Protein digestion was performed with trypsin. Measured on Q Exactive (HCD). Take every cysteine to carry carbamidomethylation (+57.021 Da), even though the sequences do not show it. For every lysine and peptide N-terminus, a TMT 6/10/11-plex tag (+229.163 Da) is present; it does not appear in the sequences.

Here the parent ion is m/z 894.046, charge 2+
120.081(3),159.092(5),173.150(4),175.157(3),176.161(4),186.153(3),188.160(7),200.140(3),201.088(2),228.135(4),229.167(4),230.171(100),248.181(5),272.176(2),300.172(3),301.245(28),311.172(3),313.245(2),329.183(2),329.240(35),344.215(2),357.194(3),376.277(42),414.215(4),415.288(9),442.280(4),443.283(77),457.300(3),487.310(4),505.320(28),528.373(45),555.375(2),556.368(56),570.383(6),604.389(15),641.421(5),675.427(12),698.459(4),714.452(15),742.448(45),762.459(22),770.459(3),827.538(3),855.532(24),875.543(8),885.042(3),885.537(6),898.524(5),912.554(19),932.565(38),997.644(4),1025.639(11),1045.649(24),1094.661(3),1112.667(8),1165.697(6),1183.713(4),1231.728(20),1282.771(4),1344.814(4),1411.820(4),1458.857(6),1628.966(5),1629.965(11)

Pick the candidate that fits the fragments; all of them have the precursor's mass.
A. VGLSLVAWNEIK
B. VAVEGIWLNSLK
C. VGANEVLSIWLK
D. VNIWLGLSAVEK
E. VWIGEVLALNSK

D, that is, VNIWLGLSAVEK.

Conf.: near certain, 99%
Matched peaks:
ion	m/z
y1 +K	376.28
y2 +E	505.32
y3 +V	604.39
y4 +A	675.43
y5 +S	762.46
y6 +L	875.54
y7 +G	932.57
y8 +L	1045.65
y9 +W	1231.73
y10 +I	1344.81
y11 +N	1458.86
b1 +V	329.24
b2 +N	443.28
b3 +I	556.37
b4 +W	742.45
b5 +L	855.53
b6 +G	912.55
b7 +L	1025.64
b8 +S	1112.67
b9 +A	1183.71
b10 +V	1282.77
b11 +E	1411.82
y2-H2O	487.31
b8-H2O	1094.66
b9-H2O	1165.70
a1	301.25
a2	415.29
a3	528.37
a4	714.45
a5	827.54
a7	997.64
precursor-H2O^2	885.04
precursor-NH3^2	885.54
int(NI-CO)	200.14
int(NI)	228.14
int(IW-CO)	272.18
int(IW)	300.17
int(GLSA)	329.18
int(WLG)	357.19
int(NIW)	414.22
immonium W	159.09
tag ion	230.17